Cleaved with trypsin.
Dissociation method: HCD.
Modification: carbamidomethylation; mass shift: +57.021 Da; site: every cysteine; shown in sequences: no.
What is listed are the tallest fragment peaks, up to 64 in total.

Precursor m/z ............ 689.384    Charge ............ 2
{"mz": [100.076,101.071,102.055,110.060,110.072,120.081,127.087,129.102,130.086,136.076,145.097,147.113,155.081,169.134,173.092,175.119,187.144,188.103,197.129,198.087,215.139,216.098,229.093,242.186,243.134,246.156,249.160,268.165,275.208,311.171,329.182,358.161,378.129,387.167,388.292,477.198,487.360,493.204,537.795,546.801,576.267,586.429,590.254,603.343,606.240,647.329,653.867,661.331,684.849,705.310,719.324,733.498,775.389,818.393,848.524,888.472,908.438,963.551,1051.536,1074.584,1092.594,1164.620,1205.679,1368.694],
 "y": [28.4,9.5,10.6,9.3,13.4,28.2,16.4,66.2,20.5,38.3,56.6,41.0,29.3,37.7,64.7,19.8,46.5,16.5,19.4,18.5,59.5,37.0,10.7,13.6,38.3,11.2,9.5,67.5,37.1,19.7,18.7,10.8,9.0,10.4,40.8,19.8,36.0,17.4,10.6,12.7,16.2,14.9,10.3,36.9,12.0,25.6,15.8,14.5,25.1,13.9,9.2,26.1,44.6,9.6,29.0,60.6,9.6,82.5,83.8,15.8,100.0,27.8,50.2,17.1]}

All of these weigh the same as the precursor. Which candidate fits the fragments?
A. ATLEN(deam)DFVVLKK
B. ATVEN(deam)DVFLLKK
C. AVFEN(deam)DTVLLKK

Answer: A

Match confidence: confident
Identified fragments: 102.06 -> imm. E, 120.08 -> imm. F, 129.10 -> y1-H2O, 130.09 -> y1-NH3, 145.10 -> a2, 147.11 -> y1, 155.08 -> b2-H2O, 173.09 -> b2, 187.14 -> internal TL-CO, 197.13 -> internal TL-H2O, 215.14 -> internal TL, 242.19 -> internal LK, 243.13 -> internal LE, 268.17 -> b3-H2O, 275.21 -> y2, 358.16 -> internal LEN(deam), 378.13 -> internal N(deam)DF, 388.29 -> y3, 477.20 -> internal N(deam)DFV, 487.36 -> y4, 537.80 -> y9-H2O++, 546.80 -> y9++, 586.43 -> y5, 603.34 -> y10++, 653.87 -> y11++, 733.50 -> y6, 848.52 -> y7, 963.55 -> y8, 1074.58 -> y9-H2O, 1092.59 -> y9, 1205.68 -> y10